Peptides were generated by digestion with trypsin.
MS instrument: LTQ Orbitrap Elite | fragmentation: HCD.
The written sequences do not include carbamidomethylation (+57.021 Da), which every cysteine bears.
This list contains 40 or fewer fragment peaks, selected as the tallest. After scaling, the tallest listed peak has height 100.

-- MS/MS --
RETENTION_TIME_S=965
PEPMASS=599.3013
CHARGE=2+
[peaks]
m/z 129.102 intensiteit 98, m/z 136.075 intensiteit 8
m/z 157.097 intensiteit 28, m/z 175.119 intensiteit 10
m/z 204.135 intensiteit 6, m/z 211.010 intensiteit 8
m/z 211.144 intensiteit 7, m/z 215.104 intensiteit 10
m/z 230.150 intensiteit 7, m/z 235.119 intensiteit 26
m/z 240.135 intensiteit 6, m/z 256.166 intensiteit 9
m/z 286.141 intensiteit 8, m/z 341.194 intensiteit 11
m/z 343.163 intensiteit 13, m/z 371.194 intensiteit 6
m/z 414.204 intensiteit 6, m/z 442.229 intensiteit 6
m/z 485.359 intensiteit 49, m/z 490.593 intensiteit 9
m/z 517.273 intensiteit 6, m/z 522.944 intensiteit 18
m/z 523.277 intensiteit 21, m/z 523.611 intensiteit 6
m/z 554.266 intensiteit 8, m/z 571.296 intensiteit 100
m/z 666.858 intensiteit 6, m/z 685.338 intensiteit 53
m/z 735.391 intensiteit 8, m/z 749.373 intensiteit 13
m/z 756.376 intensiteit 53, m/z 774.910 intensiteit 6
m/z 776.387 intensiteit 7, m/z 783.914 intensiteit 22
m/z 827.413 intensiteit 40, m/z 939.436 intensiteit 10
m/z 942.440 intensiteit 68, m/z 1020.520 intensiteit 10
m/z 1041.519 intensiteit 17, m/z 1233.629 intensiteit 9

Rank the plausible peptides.
GVVDAANPANNR - near certain

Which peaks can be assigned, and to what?
571.296 y5; 129.102 a2; 942.440 y9; 685.338 y6; 756.376 y7; 827.413 y8; 157.097 b2; 215.104 int. VD; 175.119 y1; 256.166 b3; 554.266 y5-17; 286.141 int. VDA; 442.229 b5; 371.194 b4

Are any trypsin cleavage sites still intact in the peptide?
The peptide contains none.

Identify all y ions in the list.
y1, y5, y6, y7, y8 and y9.

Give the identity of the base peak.
Identity of m/z 571.296: y5 - the last 5 residues (PANNR), charge 1+.